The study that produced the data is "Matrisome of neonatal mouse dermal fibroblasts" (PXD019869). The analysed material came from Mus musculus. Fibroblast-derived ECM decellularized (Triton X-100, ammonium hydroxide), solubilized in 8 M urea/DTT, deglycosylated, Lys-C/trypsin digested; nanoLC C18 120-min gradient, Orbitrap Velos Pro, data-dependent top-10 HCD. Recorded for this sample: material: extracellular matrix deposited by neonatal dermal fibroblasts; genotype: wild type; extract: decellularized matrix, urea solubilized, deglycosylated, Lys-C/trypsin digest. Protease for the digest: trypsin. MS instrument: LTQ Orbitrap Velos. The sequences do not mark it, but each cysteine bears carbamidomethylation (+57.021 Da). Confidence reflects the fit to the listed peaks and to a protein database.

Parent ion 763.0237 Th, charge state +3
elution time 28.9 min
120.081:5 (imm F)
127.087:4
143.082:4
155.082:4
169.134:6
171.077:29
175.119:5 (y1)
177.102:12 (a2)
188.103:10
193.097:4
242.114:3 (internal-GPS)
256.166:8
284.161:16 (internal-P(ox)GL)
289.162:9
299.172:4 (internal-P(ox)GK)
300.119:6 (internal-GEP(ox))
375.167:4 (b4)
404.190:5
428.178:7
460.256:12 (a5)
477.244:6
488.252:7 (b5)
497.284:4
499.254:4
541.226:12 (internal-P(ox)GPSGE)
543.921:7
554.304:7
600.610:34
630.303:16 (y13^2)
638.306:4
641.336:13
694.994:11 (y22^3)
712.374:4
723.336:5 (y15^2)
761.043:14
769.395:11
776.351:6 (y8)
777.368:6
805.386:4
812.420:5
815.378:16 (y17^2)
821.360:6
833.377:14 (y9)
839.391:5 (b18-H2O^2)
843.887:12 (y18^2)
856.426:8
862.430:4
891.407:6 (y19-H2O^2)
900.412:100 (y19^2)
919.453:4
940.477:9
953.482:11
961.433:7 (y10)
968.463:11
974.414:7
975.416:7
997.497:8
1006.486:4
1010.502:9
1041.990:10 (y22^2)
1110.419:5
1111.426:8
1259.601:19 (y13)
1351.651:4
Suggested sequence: GFP(ox)GLP(ox)GPSGEP(ox)GKQGPSGSSGER
ID confidence: 40%
Other contenders: nothing close